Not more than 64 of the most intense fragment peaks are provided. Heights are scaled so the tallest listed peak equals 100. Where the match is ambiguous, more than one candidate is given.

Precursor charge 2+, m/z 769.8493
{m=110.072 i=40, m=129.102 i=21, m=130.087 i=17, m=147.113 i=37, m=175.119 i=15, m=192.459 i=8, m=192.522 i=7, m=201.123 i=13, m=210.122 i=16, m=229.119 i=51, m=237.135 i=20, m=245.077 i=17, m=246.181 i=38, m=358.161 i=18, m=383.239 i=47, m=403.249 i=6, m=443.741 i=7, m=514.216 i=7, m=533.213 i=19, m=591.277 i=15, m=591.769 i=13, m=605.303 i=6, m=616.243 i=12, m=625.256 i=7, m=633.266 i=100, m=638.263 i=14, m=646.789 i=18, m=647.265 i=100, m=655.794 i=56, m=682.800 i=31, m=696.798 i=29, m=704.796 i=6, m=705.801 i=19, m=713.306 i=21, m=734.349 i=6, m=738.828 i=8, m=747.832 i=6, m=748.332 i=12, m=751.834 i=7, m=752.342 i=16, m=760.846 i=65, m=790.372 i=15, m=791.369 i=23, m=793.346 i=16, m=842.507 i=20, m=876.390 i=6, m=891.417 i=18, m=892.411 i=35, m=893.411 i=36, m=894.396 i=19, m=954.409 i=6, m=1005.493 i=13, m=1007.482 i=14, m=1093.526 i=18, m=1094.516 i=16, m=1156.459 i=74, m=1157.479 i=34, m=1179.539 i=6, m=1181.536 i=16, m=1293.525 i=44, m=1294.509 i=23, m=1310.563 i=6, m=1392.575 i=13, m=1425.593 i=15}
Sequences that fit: {"IDESSLTGESDHVK and a sodium ion in place of a proton (+21.982 Da), position not fixed by the fragments": "90%"}
Observed mass: 1537.684 Da
Fragment assignments:
{m=110.072 i=40 [Imm-H], m=129.102 i=21 [y1-H2O+], m=130.087 i=17 [y1-NH3+], m=147.113 i=37 [y1+], m=175.119 i=15 [?], m=192.459 i=8 [?], m=192.522 i=7 [?], m=201.123 i=13 [a2+], m=210.122 i=16 [?], m=229.119 i=51 [b2+], m=237.135 i=20 [int. HV], m=245.077 i=17 [int. DE], m=246.181 i=38 [y2+], m=358.161 i=18 [b3+], m=383.239 i=47 [y3+], m=403.249 i=6 [?], m=443.741 i=7 [?], m=514.216 i=7 [b5-H2O+], m=533.213 i=19 [?], m=591.277 i=15 [y11++], m=591.769 i=13 [?], m=605.303 i=6 [?], m=616.243 i=12 [?], m=625.256 i=7 [?], m=633.266 i=100 [?], m=638.263 i=14 [b12-H2O++], m=646.789 i=18 [y12-H2O++], m=647.265 i=100 [b12++], m=655.794 i=56 [y12++], m=682.800 i=31 [?], m=696.798 i=29 [b13++], m=704.796 i=6 [y13-NH3++], m=705.801 i=19 [?], m=713.306 i=21 [y13++], m=734.349 i=6 [?], m=738.828 i=8 [?], m=747.832 i=6 [?], m=748.332 i=12 [?], m=751.834 i=7 [?], m=752.342 i=16 [?], m=760.846 i=65 [p-H2O++], m=790.372 i=15 [?], m=791.369 i=23 [?], m=793.346 i=16 [y7+], m=842.507 i=20 [?], m=876.390 i=6 [y8-H2O+], m=891.417 i=18 [?], m=892.411 i=35 [?], m=893.411 i=36 [?], m=894.396 i=19 [y8+], m=954.409 i=6 [b9+], m=1005.493 i=13 [?], m=1007.482 i=14 [y9+], m=1093.526 i=18 [?], m=1094.516 i=16 [y10+], m=1156.459 i=74 [b11+], m=1157.479 i=34 [?], m=1179.539 i=6 [?], m=1181.536 i=16 [y11+], m=1293.525 i=44 [b12+], m=1294.509 i=23 [?], m=1310.563 i=6 [y12+], m=1392.575 i=13 [b13+], m=1425.593 i=15 [y13+]}

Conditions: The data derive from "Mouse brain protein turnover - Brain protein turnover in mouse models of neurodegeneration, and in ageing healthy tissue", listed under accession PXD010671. Taxon: Mus musculus. Recorded for this sample: medium: heavy lysine (13C6-lysine) diet. Proteolysis was carried out with trypsin. Instrument and fragmentation method: Q Exactive, HCD.